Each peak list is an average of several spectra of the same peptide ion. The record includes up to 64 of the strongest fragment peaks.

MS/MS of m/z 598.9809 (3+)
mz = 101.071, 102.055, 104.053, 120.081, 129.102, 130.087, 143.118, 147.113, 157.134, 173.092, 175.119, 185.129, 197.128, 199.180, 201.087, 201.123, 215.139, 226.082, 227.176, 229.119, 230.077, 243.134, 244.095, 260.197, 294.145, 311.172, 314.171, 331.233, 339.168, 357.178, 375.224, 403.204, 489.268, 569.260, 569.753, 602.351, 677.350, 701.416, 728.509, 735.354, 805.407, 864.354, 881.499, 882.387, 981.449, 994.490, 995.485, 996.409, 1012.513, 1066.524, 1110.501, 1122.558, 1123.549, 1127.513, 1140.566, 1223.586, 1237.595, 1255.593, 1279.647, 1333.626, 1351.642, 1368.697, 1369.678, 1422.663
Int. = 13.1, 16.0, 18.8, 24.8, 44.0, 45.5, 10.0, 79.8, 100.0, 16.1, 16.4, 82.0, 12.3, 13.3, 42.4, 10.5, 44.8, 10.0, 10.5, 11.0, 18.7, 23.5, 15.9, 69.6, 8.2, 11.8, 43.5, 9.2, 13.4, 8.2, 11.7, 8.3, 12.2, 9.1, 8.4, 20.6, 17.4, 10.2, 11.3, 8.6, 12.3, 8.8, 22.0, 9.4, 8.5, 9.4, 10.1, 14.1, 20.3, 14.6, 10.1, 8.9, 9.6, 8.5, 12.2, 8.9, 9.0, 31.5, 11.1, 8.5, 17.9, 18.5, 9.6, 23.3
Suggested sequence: LAEILDQMSAVLNDLK plus a sodium ion in place of a proton (+21.982 Da), site not determined (prob. 99%)
Protein match: Flagella synthesis protein FlgN (flgN, P43533)
Protein's organism: Escherichia coli
Peaks accounted for:
ion	m/z
a2	157.13
b2	185.13
y1	147.11
y2	260.20
y1-NH3	130.09
int(EI-CO)	215.14
y1-H2O	129.10
b3	314.17
int(AE)	201.09
y11	1255.59
int(EI)	243.13
y5	602.35
imm. M	104.05
int(ND)	230.08
b6	677.35
int(AE-CO)	173.09
imm. E	102.06
int(IL-CO)	199.18
imm. Q	101.07
b7	805.41
y4	489.27
y3	375.22
int(DL)	229.12
int(DL-CO)	201.12
int(IL)	227.18
y6	701.42
y11-H2O	1237.60

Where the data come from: The sample was obtained from Escherichia coli. Precursors were fragmented using HCD.